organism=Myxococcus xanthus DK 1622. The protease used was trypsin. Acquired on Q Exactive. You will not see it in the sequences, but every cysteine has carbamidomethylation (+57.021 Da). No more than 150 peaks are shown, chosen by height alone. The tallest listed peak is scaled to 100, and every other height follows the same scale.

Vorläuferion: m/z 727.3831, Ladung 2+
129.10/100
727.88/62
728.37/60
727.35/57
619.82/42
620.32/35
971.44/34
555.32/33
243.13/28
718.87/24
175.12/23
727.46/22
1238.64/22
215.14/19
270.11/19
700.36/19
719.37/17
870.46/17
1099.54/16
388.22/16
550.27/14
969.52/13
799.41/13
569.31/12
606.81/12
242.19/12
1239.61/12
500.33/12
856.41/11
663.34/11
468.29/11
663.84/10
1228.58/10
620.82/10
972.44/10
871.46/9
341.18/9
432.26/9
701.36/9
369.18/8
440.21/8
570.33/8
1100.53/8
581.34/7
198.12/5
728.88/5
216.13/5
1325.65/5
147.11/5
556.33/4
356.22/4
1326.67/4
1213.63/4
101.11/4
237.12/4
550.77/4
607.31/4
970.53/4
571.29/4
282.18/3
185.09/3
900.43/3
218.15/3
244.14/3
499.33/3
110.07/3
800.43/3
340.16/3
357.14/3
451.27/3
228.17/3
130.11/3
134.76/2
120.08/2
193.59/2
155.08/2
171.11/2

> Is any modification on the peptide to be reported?
None.

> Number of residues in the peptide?
The peptide is 14 residues long.

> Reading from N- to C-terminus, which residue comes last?
Residue: arginine (R).

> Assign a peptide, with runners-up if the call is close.
- KSPGDVAVMHGLSR, probability 99%

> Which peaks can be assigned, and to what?
619.82 -> y12++, 620.32 -> y12++ M+1, 718.87 -> precursor-NH3++, 175.12 -> y1, 1238.64 -> y12, 270.11 -> internal PGD, 700.36 -> y6, 719.37 -> precursor-NH3++ M+1, 870.46 -> y8, 969.52 -> y9, 799.41 -> y7, 569.31 -> y5, 663.34 -> y13++, 663.84 -> y13++ M+1, 620.82 -> y12++ M+2, 871.46 -> y8 M+1, 432.26 -> y4, 701.36 -> y6 M+1, 369.18 -> internal PGDV, 440.21 -> internal PGDVA, 198.12 -> b2-H2O, 216.13 -> b2, 1325.65 -> y13, 1326.67 -> y13 M+1, 101.11 -> a1, 970.53 -> y9 M+1, 571.29 -> y11++, 110.07 -> imm(H), 800.43 -> y7 M+1, 357.14 -> internal SPGD